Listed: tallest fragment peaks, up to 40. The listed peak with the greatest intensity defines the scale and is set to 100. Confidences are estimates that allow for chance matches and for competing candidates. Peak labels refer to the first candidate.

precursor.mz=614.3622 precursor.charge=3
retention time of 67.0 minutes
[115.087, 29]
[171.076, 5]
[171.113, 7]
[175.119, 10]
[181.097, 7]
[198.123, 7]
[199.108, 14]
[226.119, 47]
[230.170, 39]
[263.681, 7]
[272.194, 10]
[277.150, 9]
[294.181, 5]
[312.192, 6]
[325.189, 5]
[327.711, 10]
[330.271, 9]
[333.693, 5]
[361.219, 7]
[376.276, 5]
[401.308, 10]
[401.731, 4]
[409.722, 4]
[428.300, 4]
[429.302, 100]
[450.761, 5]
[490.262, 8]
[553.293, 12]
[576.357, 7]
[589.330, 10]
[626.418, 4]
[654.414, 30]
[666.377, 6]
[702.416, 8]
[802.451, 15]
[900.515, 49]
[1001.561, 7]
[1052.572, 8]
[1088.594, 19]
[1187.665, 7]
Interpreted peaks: b2 at 429.302; y8 at 900.515; PQ internal at 226.119; tag ion at 230.170; b4 at 654.414; y10 at 1088.594; TP internal at 199.108; y1 at 175.119; a2 at 401.308; b4 2+ at 327.711; y5 at 589.330; a1 at 330.271; y6 at 702.416; y4 at 490.262; TP-H2O internal at 181.097; y9 at 1001.561; y3 at 361.219; b3 2+ at 263.681; y11 at 1187.665; PQ-CO internal at 198.123; TP-CO internal at 171.113; PTL internal at 312.192; PTL-H2O internal at 294.181; y8 2+ at 450.761; PQV internal at 325.189; a4 at 626.418
First choice: K(tmt)APQVSTPTLVEVSR, probable, 95%
Calculated mass: 1840.0621 Da; Precursor error: +1.4 ppm; Explained intensity: 78%; Bonds covered: 11 of 14; From protein: Albumin (ALB, P49822); Organism: Canis lupus; Precursor neutral mass: 1840.065 Da

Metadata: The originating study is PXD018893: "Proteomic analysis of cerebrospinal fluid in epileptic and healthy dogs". Source organism: Canis lupus familiaris. Recorded for this sample: material: cerebrospinal fluid. Proteins were digested with trypsin. Recorded on Q Exactive Plus.